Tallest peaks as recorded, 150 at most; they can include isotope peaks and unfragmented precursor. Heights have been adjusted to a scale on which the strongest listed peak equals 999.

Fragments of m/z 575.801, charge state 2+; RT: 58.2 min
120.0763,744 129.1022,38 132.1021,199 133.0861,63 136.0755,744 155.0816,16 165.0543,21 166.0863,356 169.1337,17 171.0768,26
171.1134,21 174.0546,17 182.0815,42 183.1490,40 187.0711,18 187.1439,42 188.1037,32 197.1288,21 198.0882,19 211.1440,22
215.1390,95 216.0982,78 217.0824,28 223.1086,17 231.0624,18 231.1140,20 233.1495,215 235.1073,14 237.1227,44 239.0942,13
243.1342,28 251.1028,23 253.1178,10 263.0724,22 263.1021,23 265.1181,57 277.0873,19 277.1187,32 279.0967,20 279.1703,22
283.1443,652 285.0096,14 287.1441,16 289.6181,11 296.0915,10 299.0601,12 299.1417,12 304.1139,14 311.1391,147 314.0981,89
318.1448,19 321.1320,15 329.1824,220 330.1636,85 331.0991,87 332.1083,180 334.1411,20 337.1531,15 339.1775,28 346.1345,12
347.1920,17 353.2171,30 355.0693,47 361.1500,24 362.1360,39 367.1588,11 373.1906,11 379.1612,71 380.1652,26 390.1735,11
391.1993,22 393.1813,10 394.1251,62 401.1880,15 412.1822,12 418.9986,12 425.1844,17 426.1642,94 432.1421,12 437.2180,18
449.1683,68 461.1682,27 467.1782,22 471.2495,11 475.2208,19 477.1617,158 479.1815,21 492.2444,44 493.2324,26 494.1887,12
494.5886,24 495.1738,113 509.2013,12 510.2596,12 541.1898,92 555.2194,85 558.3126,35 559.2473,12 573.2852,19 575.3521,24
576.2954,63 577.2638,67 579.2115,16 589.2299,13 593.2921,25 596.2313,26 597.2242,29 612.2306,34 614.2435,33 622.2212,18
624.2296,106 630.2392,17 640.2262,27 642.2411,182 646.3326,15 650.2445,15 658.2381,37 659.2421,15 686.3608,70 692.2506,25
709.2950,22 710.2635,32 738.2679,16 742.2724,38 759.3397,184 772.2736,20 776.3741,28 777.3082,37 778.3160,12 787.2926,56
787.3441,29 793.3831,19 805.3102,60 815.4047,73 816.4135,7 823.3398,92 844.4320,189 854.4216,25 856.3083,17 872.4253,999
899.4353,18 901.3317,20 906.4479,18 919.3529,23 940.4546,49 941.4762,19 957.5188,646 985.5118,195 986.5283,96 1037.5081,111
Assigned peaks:
166.0863 → y_1
279.1703 → y_2
793.3831 → y_7
940.4546 → y_8
1037.5081 → y_9
211.1440 → b_2
686.3608 → b_6
815.4047 → b_7
872.4253 → b_8
985.5118 → b_9
854.4216 → b_8-H2O
183.1490 → a_2
844.4320 → a_8
957.5188 → a_9
816.4135 → b_7+i
Call: LPFRGDEGIF
Conf.: confident, 99%
Mods: none
Formula: C54H79N13O15
Monoisotopic mass: 1149.5819 Da
Matched intensity: 27%
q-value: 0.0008
Species: Homo sapiens
Likely interfering peptide: FYDDTYNTL [z=2] - y_1 132.1021, y_2 233.1495, b_2 311.1391, y_3 347.1920, b_3 426.1642, y_4 510.2596, b_4 541.1898, b_5 642.2411, b_7 919.3529

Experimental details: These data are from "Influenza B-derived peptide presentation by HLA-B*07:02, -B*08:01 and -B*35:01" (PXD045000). Sample origin: Homo sapiens. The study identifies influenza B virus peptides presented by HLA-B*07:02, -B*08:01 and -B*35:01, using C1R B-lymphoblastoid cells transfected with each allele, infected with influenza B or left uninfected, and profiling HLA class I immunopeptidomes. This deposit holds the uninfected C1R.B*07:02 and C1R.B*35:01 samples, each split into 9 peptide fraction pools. Protease: none. The data come from Q Exactive.